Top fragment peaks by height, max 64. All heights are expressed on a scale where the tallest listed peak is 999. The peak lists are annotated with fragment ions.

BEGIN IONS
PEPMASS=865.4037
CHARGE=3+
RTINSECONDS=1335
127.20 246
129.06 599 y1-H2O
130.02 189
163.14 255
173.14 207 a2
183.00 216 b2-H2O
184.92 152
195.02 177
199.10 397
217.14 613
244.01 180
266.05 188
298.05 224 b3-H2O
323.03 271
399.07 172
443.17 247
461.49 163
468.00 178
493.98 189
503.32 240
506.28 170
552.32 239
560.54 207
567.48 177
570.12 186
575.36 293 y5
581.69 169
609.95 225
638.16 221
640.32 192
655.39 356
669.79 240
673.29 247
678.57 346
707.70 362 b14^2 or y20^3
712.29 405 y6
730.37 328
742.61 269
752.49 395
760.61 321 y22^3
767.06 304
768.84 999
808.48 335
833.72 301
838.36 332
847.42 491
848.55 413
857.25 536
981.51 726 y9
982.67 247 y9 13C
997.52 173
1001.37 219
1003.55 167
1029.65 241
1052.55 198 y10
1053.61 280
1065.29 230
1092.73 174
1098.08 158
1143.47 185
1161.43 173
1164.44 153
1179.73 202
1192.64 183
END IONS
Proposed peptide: EADASKPSQADADQQAPTAHAEEVK
How sure: 90%
Modified residues: none
Precursor mass error: +0.0 ppm
Bond coverage: 5 of 24
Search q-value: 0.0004
Measured neutral mass: 2593.189 Da

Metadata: Species: Mycolicibacterium smegmatis. Sample conditions: material: whole cells; medium: Middlebrook 7H9; time: mid-exponential phase (OD600 0.8); genotype: nagA deletion mutant. Peptides were produced with trypsin as the protease. Acquisition instrument: Orbitrap Fusion. Fragment m/z values are accurate only to about 0.5.